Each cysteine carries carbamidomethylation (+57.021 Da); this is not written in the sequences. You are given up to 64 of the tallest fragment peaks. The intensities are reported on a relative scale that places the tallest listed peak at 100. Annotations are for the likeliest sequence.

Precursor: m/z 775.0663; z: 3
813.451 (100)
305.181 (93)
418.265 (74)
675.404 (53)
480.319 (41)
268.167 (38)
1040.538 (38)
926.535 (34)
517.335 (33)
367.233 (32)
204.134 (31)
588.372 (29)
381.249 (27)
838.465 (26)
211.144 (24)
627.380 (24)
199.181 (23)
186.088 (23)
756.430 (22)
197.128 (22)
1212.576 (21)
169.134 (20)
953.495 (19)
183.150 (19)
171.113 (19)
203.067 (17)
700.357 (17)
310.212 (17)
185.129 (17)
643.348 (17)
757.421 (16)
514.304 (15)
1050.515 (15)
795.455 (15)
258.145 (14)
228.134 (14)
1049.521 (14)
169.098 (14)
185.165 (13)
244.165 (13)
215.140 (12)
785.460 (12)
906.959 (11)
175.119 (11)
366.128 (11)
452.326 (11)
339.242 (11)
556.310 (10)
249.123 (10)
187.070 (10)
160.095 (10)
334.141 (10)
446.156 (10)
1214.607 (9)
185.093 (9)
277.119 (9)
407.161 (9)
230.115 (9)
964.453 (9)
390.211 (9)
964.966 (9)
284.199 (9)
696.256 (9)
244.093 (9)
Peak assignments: no assignments
Interpretation: no peptide assigned
Observed mass: 2322.177 Da

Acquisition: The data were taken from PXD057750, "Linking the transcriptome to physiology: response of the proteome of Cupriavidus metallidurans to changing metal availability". Sample source (organism): Cupriavidus metallidurans CH34. Experimental condition: medium: Tris-buffered mineral salt medium with sodium gluconate. Protein digestion was performed with trypsin. Fragmentation: HCD; instrument: Orbitrap Exploris 480.